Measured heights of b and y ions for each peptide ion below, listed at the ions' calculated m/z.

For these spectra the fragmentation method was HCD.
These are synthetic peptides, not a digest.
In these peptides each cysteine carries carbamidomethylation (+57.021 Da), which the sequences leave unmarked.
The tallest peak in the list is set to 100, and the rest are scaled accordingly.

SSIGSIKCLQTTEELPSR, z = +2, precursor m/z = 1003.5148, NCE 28
1333.642 100 "y11+"
359.204 86 "y3+"
1173.611 54 "y10+"
831.421 49 "y7+"
831.430 49 "y14++"
932.468 44 "y8+"
1060.527 43 "y9+"
472.288 41 "y4+"
1461.737 40 "y12+"
731.372 38 "y12++"
175.119 24 "y1+"
1074.561 24 "b10+"
833.419 22 "b8+"
432.209 20 "b5+"
946.503 20 "b9+"
601.330 19 "y5+"
545.293 18 "b6+"

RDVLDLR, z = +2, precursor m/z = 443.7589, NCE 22
599.315 100 "b5+"
288.203 97 "y2+"
175.119 2 "y1+"
712.399 2 "b6+"
730.409 1 "y6+"
272.135 1 "b2+"
615.382 1 "y5+"
484.288 1 "b4+"

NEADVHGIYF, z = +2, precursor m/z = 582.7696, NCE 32
166.086 100 "y1+"
329.150 41 "y2+"
244.093 28 "b2+"
836.390 25 "b8+"
921.446 22 "y8+"
723.306 17 "b7+"
636.314 11 "y5+"
315.130 8 "b3+"
850.409 7 "y7+"
1050.489 7 "y9+"
430.157 7 "b4+"

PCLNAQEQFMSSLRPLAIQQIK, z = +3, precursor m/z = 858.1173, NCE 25
258.091 100 "b2+"
1158.131 82 "y20++"
1101.589 72 "y19++"
1009.049 53 "y17++"
1044.567 48 "y18++"
371.175 43 "b3+"
945.019 40 "y16++"
880.498 29 "y15++"
485.218 24 "b4+"
556.255 19 "b5+"
1238.146 16 "y21++"
1029.019 16 "b18++"
147.113 15 "y1+"
816.469 14 "y14++"
677.414 14 "y12++"
1093.048 14 "b19++"
1157.078 12 "b20++"
742.935 12 "y13++"
910.572 11 "y8+"
684.313 11 "b6+"
260.197 11 "y2+"
831.890 9 "b14++"
388.255 8 "y3+"
516.314 5 "y4+"
813.356 5 "b7+"
633.898 4 "y11++"

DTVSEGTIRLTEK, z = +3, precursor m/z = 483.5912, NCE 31
567.312 100 "y10++"
616.846 51 "y11++"
217.082 27 "b2+"
459.274 18 "y8++"
523.796 17 "y9++"
147.113 15 "y1+"
917.541 15 "y8+"
1133.616 4 "y10+"
276.155 4 "y2+"
1046.584 4 "y9+"
759.472 4 "y6+"
646.388 3 "y5+"
860.520 2 "y7+"
667.370 2 "y12++"
316.150 2 "b3+"
490.287 1 "y4+"
430.764 1 "y7++"
536.785 1 "b10++"